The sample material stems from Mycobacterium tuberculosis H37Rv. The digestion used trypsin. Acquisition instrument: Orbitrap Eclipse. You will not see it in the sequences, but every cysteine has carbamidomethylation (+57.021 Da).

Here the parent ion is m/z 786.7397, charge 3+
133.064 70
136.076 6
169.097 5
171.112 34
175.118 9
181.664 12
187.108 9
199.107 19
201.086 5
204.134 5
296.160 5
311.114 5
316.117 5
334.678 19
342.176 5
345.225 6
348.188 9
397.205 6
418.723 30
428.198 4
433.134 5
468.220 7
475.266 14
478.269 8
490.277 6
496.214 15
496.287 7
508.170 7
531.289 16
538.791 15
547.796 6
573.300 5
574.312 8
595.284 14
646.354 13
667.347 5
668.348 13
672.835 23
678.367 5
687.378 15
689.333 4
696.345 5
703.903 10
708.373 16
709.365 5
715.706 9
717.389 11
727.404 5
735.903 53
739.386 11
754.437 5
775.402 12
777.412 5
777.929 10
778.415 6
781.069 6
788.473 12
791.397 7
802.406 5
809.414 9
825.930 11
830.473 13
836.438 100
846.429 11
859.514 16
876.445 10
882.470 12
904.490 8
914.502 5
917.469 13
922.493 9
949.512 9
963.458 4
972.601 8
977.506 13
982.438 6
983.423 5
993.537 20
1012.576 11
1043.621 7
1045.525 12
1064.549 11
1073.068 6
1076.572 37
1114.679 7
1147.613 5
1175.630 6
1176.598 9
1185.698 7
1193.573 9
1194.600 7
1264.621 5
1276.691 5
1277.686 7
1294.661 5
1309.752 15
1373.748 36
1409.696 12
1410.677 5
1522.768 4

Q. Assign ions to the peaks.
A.
  175.118 y1
  345.225 y3
  531.289 y5
  668.348 y6
  334.678 y6++
  739.386 y7
  836.438 y8
  418.723 y8++
  949.512 y9
  475.266 y9++
  1064.549 y10
  1264.621 y12
  775.402 y15++
  825.930 y16++
  882.470 y17++
  496.214 b5
  595.284 b6
  708.373 b7
  809.414 b8
  922.493 b9
  993.537 b10
  547.796 b11++
  1294.661 b13
  1409.696 b14
  1522.768 b15
  791.397 b8-H2O
  904.490 b9-H2O
  1076.572 b11-H2O
  538.791 b11-H2O++
  1147.613 b12-H2O
  574.312 b12-H2O++
  696.345 b14-H2O++
  187.108 a2
  468.220 a5
  781.069 p-NH3+++
  169.097 internal-PA
  171.112 internal-AV
  201.086 internal-AE
  316.117 internal-AED

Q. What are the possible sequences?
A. DVSGHVITLATAEDLPAHGEAVR (0.99)
Apparently also in the isolation window: TPPTVVM(ox)LAGLQGSGK (2+, m/z 786.43): b2 199.107, y2 204.134, b3 296.160, y4 348.188, b4 397.205, y7 646.354, y8 717.389, y9 830.473, y10 977.506, y13 1276.691, y14 1373.748